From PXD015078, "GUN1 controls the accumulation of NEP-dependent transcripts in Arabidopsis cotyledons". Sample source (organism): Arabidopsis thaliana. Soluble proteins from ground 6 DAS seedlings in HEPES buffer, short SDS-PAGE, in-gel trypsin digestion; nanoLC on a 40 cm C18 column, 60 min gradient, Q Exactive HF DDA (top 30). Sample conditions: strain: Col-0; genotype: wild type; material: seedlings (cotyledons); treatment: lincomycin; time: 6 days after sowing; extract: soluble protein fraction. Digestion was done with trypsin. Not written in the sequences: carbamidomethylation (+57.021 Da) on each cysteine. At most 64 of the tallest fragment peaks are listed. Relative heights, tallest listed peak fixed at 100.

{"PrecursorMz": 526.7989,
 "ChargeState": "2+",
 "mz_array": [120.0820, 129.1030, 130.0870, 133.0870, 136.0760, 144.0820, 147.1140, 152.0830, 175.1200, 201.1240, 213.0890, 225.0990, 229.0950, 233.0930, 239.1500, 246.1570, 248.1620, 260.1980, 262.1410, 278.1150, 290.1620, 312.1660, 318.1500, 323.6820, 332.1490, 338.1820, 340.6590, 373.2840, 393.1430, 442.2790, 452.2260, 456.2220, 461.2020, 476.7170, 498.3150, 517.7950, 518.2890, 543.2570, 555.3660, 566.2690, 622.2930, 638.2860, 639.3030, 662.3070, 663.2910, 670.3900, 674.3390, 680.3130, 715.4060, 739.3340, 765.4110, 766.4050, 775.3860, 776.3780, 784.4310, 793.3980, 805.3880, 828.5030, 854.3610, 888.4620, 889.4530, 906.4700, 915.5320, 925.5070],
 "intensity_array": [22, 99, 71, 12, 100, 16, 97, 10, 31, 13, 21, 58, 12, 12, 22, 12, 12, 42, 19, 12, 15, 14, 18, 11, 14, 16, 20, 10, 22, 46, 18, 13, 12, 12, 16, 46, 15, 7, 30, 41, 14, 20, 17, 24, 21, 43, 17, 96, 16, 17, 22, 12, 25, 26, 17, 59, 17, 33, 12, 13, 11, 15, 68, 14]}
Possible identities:
#1 HSLNNNLLK	0.99
Modifications: none; Molecular formula: C45H77N15O14; Theoretical neutral mass: 1051.5774 Da; Precursor error: +5.5 ppm; Bond coverage: 8 of 8; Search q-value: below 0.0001; Neutral mass: 1051.583 Da
Peak assignments:
| m/z | ion |
|---|---|
| 129.1030 | y1-H2O |
| 130.0870 | y1-NH3 |
| 147.1140 | y1 |
| 201.1240 | SL internal |
| 225.0990 | b2 |
| 229.0950 | NN internal |
| 260.1980 | y2 |
| 332.1490 | b6-NH3²⁺ |
| 338.1820 | b3 |
| 340.6590 | b6²⁺ |
| 373.2840 | y3 |
| 452.2260 | b4 |
| 456.2220 | LNNN internal |
| 517.7950 | p-H2O²⁺ |
| 518.2890 | p-NH3²⁺ |
| 566.2690 | b5 |
| 662.3070 | b6-H2O |
| 663.2910 | b6-NH3 |
| 680.3130 | b6 |
| 715.4060 | y6 |
| 775.3860 | b7-H2O |
| 776.3780 | b7-NH3 |
| 793.3980 | b7 |
| 828.5030 | y7 |
| 888.4620 | b8-H2O |
| 889.4530 | b8-NH3 |
| 906.4700 | b8 |
| 915.5320 | y8 |